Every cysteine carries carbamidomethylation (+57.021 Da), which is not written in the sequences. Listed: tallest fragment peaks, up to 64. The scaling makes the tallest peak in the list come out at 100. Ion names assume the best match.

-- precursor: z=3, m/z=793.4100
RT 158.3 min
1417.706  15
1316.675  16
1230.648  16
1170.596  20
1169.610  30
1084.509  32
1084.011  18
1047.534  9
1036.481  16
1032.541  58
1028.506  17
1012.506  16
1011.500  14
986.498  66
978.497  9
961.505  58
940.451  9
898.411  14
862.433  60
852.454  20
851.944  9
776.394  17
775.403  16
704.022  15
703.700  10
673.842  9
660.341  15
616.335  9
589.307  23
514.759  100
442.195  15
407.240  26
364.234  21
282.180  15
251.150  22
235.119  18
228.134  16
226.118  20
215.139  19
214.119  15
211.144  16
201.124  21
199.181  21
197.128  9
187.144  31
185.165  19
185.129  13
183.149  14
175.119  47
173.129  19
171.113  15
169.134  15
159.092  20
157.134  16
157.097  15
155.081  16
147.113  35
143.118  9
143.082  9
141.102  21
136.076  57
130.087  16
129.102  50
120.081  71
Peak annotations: 175.119 (y1), 589.307 (y5), 775.403 (y7), 862.433 (y8), 1032.541 (y10), 1169.610 (y11), 1316.675 (y12), 986.498 (y18++), 157.097 (b1), 407.240 (b3), 961.505 (b8), 673.842 (b11++), 1417.706 (b12), 129.102 (a1), 442.195 (int(PTEN)), 120.081 (immonium F)
Best match: [+43.0058]-LIHPTENITFHAVSSVVNNSR (0.99)
Modified residues: carbamylation on the N-terminus
Elemental formula: C103H164N32O33
Monoisotopic mass: 2377.2139 Da
From protein: Abasic site processing protein HMCES (HMCES, Q96FZ2)
Protein's organism: Homo sapiens

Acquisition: Source organism: Homo sapiens. Experimental condition: run type: fraction series; strain: HEK293; material: cells; dose: 250 µg peptide; fraction: 06. Proteolytic enzyme: trypsin. The method of fragmentation was HCD.